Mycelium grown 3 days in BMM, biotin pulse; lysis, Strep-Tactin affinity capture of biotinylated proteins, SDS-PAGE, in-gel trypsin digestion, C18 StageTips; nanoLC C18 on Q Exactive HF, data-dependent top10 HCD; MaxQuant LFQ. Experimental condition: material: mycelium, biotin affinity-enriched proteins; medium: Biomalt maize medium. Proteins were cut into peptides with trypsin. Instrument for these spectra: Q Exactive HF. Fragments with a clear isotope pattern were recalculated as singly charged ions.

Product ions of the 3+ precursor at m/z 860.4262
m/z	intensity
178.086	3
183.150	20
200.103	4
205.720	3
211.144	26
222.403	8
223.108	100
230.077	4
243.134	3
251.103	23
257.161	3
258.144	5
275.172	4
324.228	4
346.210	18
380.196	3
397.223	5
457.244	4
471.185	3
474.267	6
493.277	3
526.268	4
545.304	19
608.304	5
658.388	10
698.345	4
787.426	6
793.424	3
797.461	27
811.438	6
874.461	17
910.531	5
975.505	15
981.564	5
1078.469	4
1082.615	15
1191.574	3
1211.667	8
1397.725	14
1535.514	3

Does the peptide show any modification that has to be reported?
Modifications to report: none.

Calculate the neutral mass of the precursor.
Take the m/z, subtract 1.00728, multiply what remains by 3, and you get 2578.257 Da.

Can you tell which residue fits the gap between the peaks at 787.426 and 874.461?
The match is serine (S): gap 87.035, residue mass 87.032.

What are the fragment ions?
* 275.172 = y2 +QK
* 346.210 = y3 +A
* 474.267 = y4 +Q
* 545.304 = y5 +A
* 658.388 = y6 +I
* 787.426 = y7 +E
* 874.461 = y8 +S
* 975.505 = y9 +T
* 251.103 = b2 +SY
* 471.185 = b4 +YG
* 1078.469 = b9
* 1191.574 = b10 +L
* 257.161 = y2-18
* 258.144 = y2-17
* 457.244 = y4-17
* 223.108 = a2
* 200.103 = internal-AQ
* 230.077 = internal-DN
* 243.134 = internal-EL
* 380.196 = internal-IHE
* 493.277 = internal-IHEL

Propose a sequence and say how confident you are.
SYYGIDIHELIDNATSEIAQAQK
Conf.: 99%
Not ruled out: none

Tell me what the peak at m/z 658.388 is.
The peak at m/z 658.388 is y6: the last 6 residues (IAQAQK), charge 1+.

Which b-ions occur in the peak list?
b2, b4, b9 and b10.

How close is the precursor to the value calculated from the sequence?
Error in ppm: +0.6 (calculated m/z 860.4256).

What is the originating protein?
AAA+ ATPase domain-containing protein (SMACR_03007, A0A8S8ZJS1), residues 189 to 211.